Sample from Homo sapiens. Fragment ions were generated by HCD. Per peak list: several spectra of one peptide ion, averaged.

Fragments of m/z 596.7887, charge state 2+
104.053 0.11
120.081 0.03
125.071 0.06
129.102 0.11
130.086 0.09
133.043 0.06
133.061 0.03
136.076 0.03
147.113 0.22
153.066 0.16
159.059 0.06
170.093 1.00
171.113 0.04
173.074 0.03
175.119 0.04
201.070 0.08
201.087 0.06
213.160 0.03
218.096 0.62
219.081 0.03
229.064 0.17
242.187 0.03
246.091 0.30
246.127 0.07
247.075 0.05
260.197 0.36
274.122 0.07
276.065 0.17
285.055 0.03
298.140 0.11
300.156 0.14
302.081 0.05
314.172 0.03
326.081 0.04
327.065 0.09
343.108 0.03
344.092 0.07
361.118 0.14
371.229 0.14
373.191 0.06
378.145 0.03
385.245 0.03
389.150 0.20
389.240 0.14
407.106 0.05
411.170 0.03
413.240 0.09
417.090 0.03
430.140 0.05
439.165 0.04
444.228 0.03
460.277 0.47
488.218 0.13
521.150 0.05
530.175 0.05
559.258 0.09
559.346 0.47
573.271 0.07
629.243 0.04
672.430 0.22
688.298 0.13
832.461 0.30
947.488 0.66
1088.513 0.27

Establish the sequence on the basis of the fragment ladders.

The precursor's neutral mass is 1191.563 Da, given m/z 596.7887 and charge 2+.

y series | from C-terminus | start H2O + H+ (19.018):
y1 147.113: +128.095 = K
y2 260.197: +113.084 = L/I
y3 389.240: +129.043 = E
y4 460.277: +71.037 = A
y5 559.346: +99.069 = V
y6 672.430: +113.084 = L/I
y(n) 832.461: +160.031 = a gap consistent with C + G
y(n) 947.488: +115.027 = D
Remaining mass between the last y ion and MH+: 245.08 = a gap consistent with M + N

b series, read from the N-terminus, starting from a proton (1.007):
b2 246.091: +245.084 = a gap consistent with M + N
b3 361.118: +115.027 = D
b(n) 521.150: +160.032 = a gap consistent with C + G

The steps fix <gap 245.084>D<gap 160.032>LVAELK, where a mass stands for residues that they leave open. L = Leu or Ile.

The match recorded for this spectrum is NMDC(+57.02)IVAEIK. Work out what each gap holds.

- NM: calculated 245.083, observed 245.084
- C(+57.02): calculated 160.031, observed 160.032
Its calculated mass is 1191.563 Da, and the precursor gives 1191.563.

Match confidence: secure
Peak annotations:
104.053 M immonium
129.102 y1-H2O
130.086 y1-NH3
133.043 C(cam) immonium
147.113 y1
171.113 internal VA
201.087 internal AE
213.160 internal IV
218.096 a2
219.081 internal MD-CO
229.064 b2-NH3
242.187 y2-H2O
246.091 b2
246.127 internal C(+57.02)I-CO
247.075 internal MD
260.197 y2
274.122 internal C(+57.02)I
276.065 internal DC(+57.02)
300.156 internal VAE
314.172 internal AEI
343.108 b3-H2O
344.092 b3-NH3
361.118 b3
371.229 y3-H2O
373.191 internal C(+57.02)IV
389.150 internal DC(+57.02)I
389.240 y3
407.106 internal MDC(+57.02)
413.240 internal IVAE
444.228 internal C(+57.02)IVA
460.277 y4
488.218 internal DC(+57.02)IV
521.150 b4
559.346 y5
672.430 y6
832.461 y7
947.488 y8